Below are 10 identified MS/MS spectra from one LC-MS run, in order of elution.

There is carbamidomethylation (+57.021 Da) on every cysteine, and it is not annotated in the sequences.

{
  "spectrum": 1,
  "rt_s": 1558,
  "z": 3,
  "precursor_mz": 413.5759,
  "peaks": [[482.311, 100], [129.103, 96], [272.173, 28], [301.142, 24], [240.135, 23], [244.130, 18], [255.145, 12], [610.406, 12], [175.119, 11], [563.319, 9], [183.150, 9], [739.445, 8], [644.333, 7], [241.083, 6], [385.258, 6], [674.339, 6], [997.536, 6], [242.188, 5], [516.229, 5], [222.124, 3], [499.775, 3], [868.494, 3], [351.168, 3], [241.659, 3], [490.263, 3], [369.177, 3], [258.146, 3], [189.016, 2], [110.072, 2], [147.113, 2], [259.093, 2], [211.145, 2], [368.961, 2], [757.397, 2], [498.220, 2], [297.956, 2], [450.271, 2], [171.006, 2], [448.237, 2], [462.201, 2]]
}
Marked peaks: 175.119 -> y1 +R, 272.173 -> y2 +P, 385.258 -> y3 +L, 482.311 -> y4 +P, 241.659 -> y4^2+, 610.406 -> y5 +K, 739.445 -> y6 +E, 868.494 -> y7 +E, 997.536 -> y8 +E, 563.319 -> y9^2+ +K, 242.188 -> b2 +IK, 255.145 -> y2-17, 490.263 -> y8-18^2+, 183.150 -> int. PL-28, 211.145 -> int. PL, 240.135 -> int. KE-18, 241.083 -> int. EE-18, 258.146 -> int. KE, 259.093 -> int. EE, 516.229 -> int. KEEE
Best candidate: IKEEEKPLPR
Estimated confidence: 99%
Modified residues: none
Elemental formula: C55H95N15O17
Error: +2.3 ppm
Observed mass: 1237.706 Da

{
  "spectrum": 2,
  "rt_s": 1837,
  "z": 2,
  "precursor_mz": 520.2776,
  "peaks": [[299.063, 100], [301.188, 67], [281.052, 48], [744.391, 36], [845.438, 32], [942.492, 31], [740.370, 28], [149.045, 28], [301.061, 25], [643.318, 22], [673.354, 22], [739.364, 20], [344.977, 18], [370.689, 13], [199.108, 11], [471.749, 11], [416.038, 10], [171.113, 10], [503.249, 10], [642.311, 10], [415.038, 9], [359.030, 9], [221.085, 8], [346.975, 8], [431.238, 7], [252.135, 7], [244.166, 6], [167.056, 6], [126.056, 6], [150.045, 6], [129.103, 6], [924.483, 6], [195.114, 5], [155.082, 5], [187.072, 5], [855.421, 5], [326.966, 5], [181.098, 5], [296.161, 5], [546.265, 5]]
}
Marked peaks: 244.166 -> y2 +PK, 301.188 -> y3 +G, 503.249 -> y5 +SD, 673.354 -> y7 +GL, 744.391 -> y8 +A, 845.438 -> y9 +T, 942.492 -> y10 +P, 471.749 -> y10^2+, 195.114 -> b2 +PP, 296.161 -> b3 +T, 739.364 -> b8, 129.103 -> y1-18, 924.483 -> y10-18
Best candidate: PPTAGLSDGPK
Estimated confidence: 99%
Modified residues: none
Elemental formula: C45H74N12O16
Error: +5.8 ppm
Observed mass: 1038.541 Da

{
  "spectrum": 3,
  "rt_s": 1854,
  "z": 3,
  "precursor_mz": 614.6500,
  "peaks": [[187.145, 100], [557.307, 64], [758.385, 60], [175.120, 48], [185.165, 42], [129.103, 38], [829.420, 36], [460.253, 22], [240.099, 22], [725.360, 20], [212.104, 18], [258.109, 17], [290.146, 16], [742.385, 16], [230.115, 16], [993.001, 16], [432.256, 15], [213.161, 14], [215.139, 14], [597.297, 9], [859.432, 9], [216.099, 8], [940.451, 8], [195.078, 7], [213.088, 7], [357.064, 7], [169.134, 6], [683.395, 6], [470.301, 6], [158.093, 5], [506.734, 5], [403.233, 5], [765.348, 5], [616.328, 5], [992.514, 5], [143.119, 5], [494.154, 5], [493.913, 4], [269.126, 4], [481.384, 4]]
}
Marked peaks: 175.120 -> y1 +R, 290.146 -> y2 +D, 403.233 -> y3 +L, 460.253 -> y4 +G, 557.307 -> y5 +P, 742.385 -> y7 +QG, 829.420 -> y8 +S, 213.161 -> b2 +VL, 470.301 -> b4 +KE, 158.093 -> y1-17, 597.297 -> y6-17, 725.360 -> y7-17, 940.451 -> y9-17, 185.165 -> a2, 212.104 -> int. GPG, 216.099 -> int. QS, 230.115 -> int. TQ, 240.099 -> int. EQ-18, 258.109 -> int. EQ
Best candidate: VLKEEQGTQSQGPGLDR
Estimated confidence: 99%
Modified residues: none
Elemental formula: C76H128N24O29
Error: +0.1 ppm
Observed mass: 1840.928 Da

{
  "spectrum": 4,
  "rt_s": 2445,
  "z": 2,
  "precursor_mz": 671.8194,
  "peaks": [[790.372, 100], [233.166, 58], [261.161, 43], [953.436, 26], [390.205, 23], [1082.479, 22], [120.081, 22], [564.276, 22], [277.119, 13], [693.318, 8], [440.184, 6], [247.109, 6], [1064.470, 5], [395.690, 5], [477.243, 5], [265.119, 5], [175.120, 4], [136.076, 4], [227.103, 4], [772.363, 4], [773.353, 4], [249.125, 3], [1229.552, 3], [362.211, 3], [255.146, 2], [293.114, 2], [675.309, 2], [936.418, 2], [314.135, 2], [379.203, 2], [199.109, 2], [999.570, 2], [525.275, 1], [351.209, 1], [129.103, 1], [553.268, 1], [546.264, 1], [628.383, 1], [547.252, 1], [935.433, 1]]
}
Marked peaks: 175.120 -> y1 +R, 477.243 -> y5, 564.276 -> y6 +S, 693.318 -> y7 +E, 790.372 -> y8 +P, 395.690 -> y8^2+, 1082.479 -> y10 +EY, 1229.552 -> y11 +F, 261.161 -> b2 +IF, 390.205 -> b3 +E, 553.268 -> b4 +Y, 953.436 -> b8, 546.264 -> y6-18, 547.252 -> y6-17, 675.309 -> y7-18, 772.363 -> y8-18, 936.418 -> y9-17, 1064.470 -> y10-18, 233.166 -> a2, 362.211 -> a3, 525.275 -> a4, 199.109 -> int. PE-28, 227.103 -> int. PE, 249.125 -> int. FE-28, 265.119 -> int. EY-28, 277.119 -> int. FE, 293.114 -> int. EY, 314.135 -> int. PES, 440.184 -> int. FEY, 120.081 -> F immonium, 136.076 -> Y immonium
Best candidate: IFEYPESSGSAR
Estimated confidence: 99%
Modified residues: none
Elemental formula: C59H87N15O21
Error: +3.1 ppm
Observed mass: 1341.624 Da

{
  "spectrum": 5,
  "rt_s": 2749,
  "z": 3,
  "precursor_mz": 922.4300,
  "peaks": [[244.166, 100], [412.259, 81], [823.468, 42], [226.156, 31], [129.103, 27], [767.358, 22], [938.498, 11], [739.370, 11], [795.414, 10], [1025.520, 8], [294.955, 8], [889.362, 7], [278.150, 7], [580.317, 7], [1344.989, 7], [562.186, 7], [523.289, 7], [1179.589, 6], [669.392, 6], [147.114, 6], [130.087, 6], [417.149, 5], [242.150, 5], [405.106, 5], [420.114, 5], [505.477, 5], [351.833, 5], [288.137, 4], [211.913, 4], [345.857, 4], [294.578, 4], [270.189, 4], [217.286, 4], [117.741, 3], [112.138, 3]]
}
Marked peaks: 147.114 -> y1 +K, 244.166 -> y2 +P, 412.259 -> y4 +PA, 669.392 -> y6 +KE, 823.468 -> y8 +GP, 938.498 -> y9 +D, 1025.520 -> y10 +S, 129.103 -> y1-18, 130.087 -> y1-17, 226.156 -> y2-18, 523.289 -> y5-18, 242.150 -> int. LQ
Best candidate: [+42.0106]-CGQATGGELQCPPTAGLSDGPKEPAPK
Estimated confidence: 90%
Modified residues: acetylation on the N-terminus
Elemental formula: C115H185N33O42S2
Error: -4.1 ppm
Observed mass: 2764.268 Da

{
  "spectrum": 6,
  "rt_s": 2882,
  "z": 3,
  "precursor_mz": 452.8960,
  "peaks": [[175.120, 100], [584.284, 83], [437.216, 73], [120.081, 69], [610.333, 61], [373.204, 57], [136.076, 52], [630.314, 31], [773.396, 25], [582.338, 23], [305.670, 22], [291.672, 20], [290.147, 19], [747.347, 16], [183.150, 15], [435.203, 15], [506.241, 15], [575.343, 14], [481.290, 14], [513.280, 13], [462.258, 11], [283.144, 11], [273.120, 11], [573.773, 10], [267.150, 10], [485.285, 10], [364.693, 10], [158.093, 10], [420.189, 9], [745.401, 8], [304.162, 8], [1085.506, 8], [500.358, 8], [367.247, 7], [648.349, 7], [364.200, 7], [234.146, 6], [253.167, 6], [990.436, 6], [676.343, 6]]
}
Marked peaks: 175.120 -> y1 +R, 290.147 -> y2 +D, 437.216 -> y3 +F, 584.284 -> y4 +F, 747.347 -> y5 +Y, 990.436 -> y7 +NE, 573.773 -> y8^2+ +R, 630.314 -> y9^2+ +L, 367.247 -> b3 +PLR, 481.290 -> b4 +N, 610.333 -> b5 +E, 305.670 -> b5^2+, 773.396 -> b6 +Y, 158.093 -> y1-17, 273.120 -> y2-17, 420.189 -> y3-17, 183.150 -> a2, 582.338 -> a5, 745.401 -> a6, 513.280 -> int. LRNE, 120.081 -> F immonium, 136.076 -> Y immonium
Best candidate: PLRNEYFFDR
Estimated confidence: 99%
Modified residues: none
Elemental formula: C63H89N17O17
Error: +2.9 ppm
Observed mass: 1355.666 Da

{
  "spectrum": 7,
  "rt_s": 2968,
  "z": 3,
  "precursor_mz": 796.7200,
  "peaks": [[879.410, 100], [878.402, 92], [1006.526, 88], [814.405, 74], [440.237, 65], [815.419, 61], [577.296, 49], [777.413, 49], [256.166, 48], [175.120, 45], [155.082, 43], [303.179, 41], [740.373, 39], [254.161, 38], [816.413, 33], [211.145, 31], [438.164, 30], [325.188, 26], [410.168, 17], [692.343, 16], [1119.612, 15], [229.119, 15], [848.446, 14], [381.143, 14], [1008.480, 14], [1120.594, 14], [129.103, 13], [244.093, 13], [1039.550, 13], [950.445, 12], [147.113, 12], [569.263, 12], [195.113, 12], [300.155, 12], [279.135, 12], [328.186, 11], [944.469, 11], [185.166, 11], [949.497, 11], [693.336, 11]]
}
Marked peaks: 175.120 -> y1 +R, 303.179 -> y2 +Q, 440.237 -> y3 +H, 577.296 -> y4 +H, 777.413 -> y6 +SL, 848.446 -> y7 +A, 949.497 -> y8 +T, 1006.526 -> y9 +G, 1119.612 -> y10 +L, 569.263 -> b6, 381.143 -> b4-18, 438.164 -> b5-18, 325.188 -> int. PGLG
Best candidate: EGDPGLGTVEDQALGTASLHHQR
Estimated confidence: 90%
Modified residues: none
Elemental formula: C99H158N32O37
Error: -3.5 ppm
Observed mass: 2387.138 Da

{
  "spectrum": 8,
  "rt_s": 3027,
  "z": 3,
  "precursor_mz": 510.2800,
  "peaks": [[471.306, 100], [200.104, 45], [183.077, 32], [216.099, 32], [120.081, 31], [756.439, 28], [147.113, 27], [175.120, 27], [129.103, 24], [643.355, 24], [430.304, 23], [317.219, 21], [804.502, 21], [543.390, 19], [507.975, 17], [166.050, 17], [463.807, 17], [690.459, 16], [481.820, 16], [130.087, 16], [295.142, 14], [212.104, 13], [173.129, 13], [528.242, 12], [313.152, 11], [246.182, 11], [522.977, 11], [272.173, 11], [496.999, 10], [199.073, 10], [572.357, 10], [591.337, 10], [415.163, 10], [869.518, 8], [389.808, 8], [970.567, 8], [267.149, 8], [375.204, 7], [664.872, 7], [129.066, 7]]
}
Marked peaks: 175.120 -> y1 +R, 471.306 -> y4 +PAK, 643.355 -> y6 +GD, 756.439 -> y7 +L, 869.518 -> y8 +L, 970.567 -> y9 +T, 591.337 -> y11^2+ +PN, 664.872 -> y12^2+ +F, 200.104 -> b2 +AQ, 183.077 -> b2-17, 212.104 -> int. PN, 216.099 -> int. NT, 295.142 -> int. PNT-18, 313.152 -> int. PNT, 120.081 -> F immonium
Best candidate: AQFPNTLLGDPAKR isolated at M+1
Estimated confidence: 90%
Modified residues: none
Elemental formula: C68H110N20O20
Observed mass: 1527.818 Da (M+1 peak)

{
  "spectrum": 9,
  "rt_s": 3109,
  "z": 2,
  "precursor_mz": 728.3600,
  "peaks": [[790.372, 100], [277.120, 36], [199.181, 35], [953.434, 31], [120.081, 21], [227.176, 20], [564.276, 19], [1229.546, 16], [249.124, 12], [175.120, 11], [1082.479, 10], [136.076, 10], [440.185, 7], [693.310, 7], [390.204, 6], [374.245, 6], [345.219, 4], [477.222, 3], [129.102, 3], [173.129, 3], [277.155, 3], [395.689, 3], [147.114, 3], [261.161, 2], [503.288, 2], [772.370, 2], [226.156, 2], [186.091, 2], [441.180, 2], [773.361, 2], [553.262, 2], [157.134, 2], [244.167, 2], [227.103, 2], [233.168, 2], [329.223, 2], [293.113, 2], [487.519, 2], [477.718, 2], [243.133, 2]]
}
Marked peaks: 175.120 -> y1 +R, 564.276 -> y6, 790.372 -> y8 +PE, 395.689 -> y8^2+, 953.434 -> y9 +Y, 477.222 -> y9^2+, 1082.479 -> y10 +E, 1229.546 -> y11 +F, 227.176 -> b2 +LI, 374.245 -> b3 +F, 503.288 -> b4 +E, 199.181 -> a2, 227.103 -> int. PE, 233.168 -> int. IF-28, 249.124 -> int. FE-28, 261.161 -> int. IF, 277.120 -> int. FE, 293.113 -> int. EY, 390.204 -> int. IFE, 440.185 -> int. FEY, 120.081 -> F immonium, 136.076 -> Y immonium
Best candidate: LIFEYPESSGSAR
Estimated confidence: 99%
Modified residues: none
Elemental formula: C65H98N16O22
Error: +0.9 ppm
Observed mass: 1454.705 Da

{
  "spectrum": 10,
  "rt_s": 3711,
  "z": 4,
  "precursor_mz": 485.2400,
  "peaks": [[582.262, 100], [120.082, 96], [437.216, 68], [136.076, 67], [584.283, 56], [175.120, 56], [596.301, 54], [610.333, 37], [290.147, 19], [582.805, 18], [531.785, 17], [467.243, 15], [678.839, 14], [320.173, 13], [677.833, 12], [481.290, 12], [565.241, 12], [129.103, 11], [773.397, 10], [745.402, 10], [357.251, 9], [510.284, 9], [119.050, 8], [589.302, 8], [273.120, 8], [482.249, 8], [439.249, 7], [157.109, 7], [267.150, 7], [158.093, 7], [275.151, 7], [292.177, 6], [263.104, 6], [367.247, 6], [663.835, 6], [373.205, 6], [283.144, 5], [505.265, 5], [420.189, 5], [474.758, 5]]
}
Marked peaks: 175.120 -> y1 +R, 290.147 -> y2 +D, 437.216 -> y3 +F, 584.283 -> y4 +F, 678.839 -> y10^2+, 320.173 -> b2 +RY, 467.243 -> b3 +F, 474.758 -> b7^2+, 531.785 -> b8^2+ +N, 596.301 -> b9^2+ +E, 677.833 -> b10^2+ +Y, 157.109 -> y1-18, 158.093 -> y1-17, 273.120 -> y2-17, 420.189 -> y3-17, 565.241 -> b4-17, 292.177 -> a2, 439.249 -> a3, 263.104 -> int. FD, 367.247 -> int. PLR, 481.290 -> int. PLRN, 610.333 -> int. PLRNE, 773.397 -> int. PLRNEY, 120.082 -> F immonium, 136.076 -> Y immonium
Best candidate: RYFDPLRNEYFFDR
Estimated confidence: 99%
Modified residues: none
Elemental formula: C91H124N24O24
Error: +4.6 ppm
Observed mass: 1936.931 Da

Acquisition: The sample was obtained from Homo sapiens. Acquired with HCD fragmentation.